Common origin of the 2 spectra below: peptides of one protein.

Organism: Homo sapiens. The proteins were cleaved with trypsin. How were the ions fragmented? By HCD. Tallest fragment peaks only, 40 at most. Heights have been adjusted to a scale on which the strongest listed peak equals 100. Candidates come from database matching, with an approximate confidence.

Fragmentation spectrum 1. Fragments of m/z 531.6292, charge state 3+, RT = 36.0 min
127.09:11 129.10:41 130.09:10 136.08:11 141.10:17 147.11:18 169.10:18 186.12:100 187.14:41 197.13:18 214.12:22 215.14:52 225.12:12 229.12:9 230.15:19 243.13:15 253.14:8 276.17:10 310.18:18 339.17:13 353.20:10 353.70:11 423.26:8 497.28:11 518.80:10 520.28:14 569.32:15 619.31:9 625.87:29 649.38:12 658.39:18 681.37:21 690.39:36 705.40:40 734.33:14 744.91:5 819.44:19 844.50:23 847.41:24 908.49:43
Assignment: NVELTKPM(ox)QILYK, firm
Identified fragments: 147.11: y1 | 310.18: y2 | 423.26: y3 | 908.49: y7 | 518.80: y8++ | 569.32: y9++ | 625.87: y10++ | 690.39: y11++ | 214.12: b2 | 129.10: y1-H2O | 130.09: y1-NH3 | 844.50: y7-CH4SO | 658.39: y11-CH4SO++ | 681.37: y11-H2O++ | 186.12: a2 | 187.14: internal LT-CO | 197.13: internal LT-H2O | 215.14: internal LT | 225.12: internal EL-H2O | 229.12: internal VE | 230.15: internal TK | 243.13: internal EL | 136.08: imm Y

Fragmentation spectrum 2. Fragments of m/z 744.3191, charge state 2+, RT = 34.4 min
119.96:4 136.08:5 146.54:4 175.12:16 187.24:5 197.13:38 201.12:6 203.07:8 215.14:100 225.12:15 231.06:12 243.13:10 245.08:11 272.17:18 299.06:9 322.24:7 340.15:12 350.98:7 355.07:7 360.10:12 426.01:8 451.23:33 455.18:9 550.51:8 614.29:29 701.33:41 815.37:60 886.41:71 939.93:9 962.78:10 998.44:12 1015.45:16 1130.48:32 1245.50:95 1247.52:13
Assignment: EIDDEANSYFQ(deam)R, firm
Identified fragments: 175.12: y1 | 451.23: y3 | 614.29: y4 | 701.33: y5 | 815.37: y6 | 886.41: y7 | 1015.45: y8 | 1130.48: y9 | 1245.50: y10 | 243.13: b2 | 225.12: b2-H2O | 340.15: b3-H2O | 455.18: b4-H2O | 215.14: a2 | 203.07: internal DD-CO | 231.06: internal DD | 245.08: internal DE | 360.10: internal DDE | 136.08: imm Y

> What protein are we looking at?
CCR4-NOT transcription complex subunit 1 (CNOT1, A5YKK6).